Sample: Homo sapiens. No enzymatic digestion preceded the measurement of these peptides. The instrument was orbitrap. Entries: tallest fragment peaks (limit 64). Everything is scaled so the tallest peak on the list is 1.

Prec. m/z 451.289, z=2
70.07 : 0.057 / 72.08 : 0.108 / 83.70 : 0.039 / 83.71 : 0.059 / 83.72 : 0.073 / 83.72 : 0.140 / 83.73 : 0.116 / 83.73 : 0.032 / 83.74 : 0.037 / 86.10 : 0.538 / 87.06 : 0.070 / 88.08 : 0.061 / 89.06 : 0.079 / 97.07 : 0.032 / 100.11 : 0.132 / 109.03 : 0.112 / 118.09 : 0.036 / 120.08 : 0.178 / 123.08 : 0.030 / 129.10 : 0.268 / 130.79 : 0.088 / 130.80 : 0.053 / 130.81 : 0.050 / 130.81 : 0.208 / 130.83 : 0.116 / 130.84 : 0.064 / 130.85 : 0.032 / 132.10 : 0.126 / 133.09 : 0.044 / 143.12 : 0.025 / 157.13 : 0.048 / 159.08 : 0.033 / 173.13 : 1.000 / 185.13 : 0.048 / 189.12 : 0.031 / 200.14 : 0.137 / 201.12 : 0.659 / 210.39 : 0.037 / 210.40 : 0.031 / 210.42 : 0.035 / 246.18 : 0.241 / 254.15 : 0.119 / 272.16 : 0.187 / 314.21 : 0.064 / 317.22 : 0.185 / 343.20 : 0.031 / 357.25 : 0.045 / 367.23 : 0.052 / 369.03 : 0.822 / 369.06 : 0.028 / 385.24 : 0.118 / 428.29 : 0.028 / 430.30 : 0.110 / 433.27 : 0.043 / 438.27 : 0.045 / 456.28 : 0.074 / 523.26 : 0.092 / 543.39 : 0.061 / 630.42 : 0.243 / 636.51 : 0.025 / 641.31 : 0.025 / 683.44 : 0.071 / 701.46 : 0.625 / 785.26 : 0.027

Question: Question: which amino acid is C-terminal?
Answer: V, that is, valine.

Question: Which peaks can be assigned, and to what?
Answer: 72.08 [imm(V)]; 86.10 [imm(L/I)]; 118.09 [y(1)]; 157.13 [LA-CO internal]; 159.08 [AS internal]; 173.13 [a(2)]; 185.13 [LA internal]; 200.14 [AK internal]; 201.12 [b(2)]; 246.18 [y(2)]; 254.15 [b(3)-H2O]; 272.16 [b(3)]; 314.21 [SLL internal]; 317.22 [y(3)]; 385.24 [LASL internal]; 430.30 [y(4)]; 543.39 [y(5)]; 630.42 [y(6)]; 683.44 [y(7)-H2O]; 701.46 [y(7)]

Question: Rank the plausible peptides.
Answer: SLASLLAKV
Chance of being right: 0.99

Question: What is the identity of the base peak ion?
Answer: The peak at m/z 173.13 belongs to a(2), i.e. the first 2 residues (SL), charge 1+, minus CO.

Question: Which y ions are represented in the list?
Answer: y1, y2, y3, y4, y5, y6 and y7.